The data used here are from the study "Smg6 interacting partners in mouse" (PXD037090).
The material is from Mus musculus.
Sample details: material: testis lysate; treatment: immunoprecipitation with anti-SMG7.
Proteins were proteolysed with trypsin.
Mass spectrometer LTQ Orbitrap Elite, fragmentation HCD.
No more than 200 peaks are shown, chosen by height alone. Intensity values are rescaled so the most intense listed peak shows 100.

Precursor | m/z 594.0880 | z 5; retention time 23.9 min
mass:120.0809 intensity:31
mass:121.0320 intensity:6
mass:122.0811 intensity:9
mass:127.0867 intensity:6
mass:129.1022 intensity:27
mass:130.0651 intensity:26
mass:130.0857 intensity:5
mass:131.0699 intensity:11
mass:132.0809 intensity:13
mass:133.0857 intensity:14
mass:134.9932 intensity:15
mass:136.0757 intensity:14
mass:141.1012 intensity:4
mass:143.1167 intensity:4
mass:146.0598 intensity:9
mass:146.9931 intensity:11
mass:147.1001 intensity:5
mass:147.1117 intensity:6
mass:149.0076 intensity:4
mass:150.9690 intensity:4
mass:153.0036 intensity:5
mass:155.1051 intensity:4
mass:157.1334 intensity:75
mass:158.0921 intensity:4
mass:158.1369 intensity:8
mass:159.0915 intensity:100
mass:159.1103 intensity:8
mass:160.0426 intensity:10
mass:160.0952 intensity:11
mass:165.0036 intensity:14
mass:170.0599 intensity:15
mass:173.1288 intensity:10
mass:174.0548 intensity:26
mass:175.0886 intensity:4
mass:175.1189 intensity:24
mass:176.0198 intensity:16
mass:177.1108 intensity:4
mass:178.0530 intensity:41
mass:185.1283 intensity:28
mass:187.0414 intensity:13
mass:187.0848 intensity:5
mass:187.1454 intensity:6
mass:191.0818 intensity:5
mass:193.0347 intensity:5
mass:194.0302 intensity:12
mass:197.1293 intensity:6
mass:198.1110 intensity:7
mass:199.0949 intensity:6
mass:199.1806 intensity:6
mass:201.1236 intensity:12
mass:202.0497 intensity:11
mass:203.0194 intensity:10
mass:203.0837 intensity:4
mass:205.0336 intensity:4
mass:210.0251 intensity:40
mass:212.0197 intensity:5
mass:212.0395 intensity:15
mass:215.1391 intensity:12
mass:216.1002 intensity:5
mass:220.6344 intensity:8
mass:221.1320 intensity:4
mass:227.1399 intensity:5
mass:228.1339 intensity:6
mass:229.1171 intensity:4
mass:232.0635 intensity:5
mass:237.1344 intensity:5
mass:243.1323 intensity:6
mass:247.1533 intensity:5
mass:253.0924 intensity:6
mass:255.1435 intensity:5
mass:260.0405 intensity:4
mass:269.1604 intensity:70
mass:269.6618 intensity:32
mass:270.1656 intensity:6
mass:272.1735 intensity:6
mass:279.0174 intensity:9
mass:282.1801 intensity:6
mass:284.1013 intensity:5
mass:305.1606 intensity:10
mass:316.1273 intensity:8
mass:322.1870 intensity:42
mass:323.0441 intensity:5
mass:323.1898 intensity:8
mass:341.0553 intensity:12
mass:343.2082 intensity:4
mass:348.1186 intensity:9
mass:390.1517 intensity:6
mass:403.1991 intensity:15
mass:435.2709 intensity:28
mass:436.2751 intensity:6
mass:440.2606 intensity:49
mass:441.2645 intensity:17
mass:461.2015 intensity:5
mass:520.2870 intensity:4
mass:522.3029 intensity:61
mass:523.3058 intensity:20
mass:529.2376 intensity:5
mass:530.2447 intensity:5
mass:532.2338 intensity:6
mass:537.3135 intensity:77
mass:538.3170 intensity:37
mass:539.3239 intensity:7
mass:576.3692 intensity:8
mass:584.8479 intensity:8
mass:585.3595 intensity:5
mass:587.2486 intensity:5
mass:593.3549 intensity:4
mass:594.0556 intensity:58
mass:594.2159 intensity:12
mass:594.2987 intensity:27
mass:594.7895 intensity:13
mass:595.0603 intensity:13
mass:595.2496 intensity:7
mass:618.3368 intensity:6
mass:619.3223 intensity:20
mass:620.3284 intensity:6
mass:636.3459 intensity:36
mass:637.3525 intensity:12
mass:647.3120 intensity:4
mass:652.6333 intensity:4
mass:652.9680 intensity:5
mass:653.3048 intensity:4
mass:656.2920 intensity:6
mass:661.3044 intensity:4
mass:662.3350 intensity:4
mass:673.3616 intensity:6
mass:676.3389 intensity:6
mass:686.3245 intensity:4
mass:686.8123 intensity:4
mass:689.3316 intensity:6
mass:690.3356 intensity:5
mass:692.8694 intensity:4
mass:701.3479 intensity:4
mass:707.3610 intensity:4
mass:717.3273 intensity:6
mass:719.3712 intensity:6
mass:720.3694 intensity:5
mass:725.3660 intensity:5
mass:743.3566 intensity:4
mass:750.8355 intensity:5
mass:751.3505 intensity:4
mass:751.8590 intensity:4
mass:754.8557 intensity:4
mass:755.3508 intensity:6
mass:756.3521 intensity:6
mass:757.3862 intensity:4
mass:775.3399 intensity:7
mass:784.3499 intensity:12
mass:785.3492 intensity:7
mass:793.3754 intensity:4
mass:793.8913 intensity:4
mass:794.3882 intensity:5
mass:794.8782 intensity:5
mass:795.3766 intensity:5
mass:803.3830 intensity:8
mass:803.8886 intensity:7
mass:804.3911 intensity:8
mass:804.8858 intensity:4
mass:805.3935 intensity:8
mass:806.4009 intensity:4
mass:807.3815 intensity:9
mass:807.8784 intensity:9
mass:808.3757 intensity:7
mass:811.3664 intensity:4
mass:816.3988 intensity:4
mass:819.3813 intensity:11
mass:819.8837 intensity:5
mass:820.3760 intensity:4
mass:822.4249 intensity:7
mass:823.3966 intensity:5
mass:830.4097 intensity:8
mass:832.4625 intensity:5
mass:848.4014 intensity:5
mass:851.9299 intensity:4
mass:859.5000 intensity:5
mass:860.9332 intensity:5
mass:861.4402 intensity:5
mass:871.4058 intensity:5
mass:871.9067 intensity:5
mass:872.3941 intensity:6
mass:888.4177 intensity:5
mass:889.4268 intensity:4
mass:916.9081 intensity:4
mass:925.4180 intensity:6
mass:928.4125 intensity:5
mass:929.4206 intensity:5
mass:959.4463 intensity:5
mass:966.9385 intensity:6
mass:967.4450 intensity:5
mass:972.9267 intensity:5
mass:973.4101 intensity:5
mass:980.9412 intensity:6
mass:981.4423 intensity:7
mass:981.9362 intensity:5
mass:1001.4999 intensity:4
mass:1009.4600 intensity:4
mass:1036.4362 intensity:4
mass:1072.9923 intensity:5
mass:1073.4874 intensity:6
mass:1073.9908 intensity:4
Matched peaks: imm F = 120.0809, a2+ = 157.1334, y1-NH3+ = 158.0921, a2+ isotope = 158.1369, imm W = 159.0915, imm W isotope = 160.0952, y1+ = 175.1189, b2+ = 185.1283, y2-NH3+ = 305.1606, y2+ = 322.1870, y2+ isotope = 323.1898, int HHD = 390.1517, b3+ = 403.1991, y3+ = 435.2709, y3+ isotope = 436.2751, int LW(diox)E = 461.2015, y4+ = 522.3029, y4+ isotope = 523.3058, y5-H2O+ = 618.3368, y5-NH3+ = 619.3223, y5-NH3+ isotope = 620.3284, y5+ = 636.3459, y5+ isotope = 637.3525, y13++ = 754.8557, y13++ isotope = 755.3508, b6-H2O+ = 756.3521, y14-H2O++ = 794.3882, y14-NH3++ = 794.8782, y14-NH3++ isotope = 795.3766, y14++ = 803.3830, y14++ isotope = 803.8886, y14++ 2nd isotope = 804.3911, y14++ 3rd isotope = 804.8858, y6+ = 822.4249, b19++ = 1072.9923, b19++ isotope = 1073.4874, b19++ 2nd isotope = 1073.9908
Leading candidate: ALW(diox)EIEVVHHDPC(cam)RGGAGQWNSLFR [0.40]
Measured neutral mass: 2965.404 Da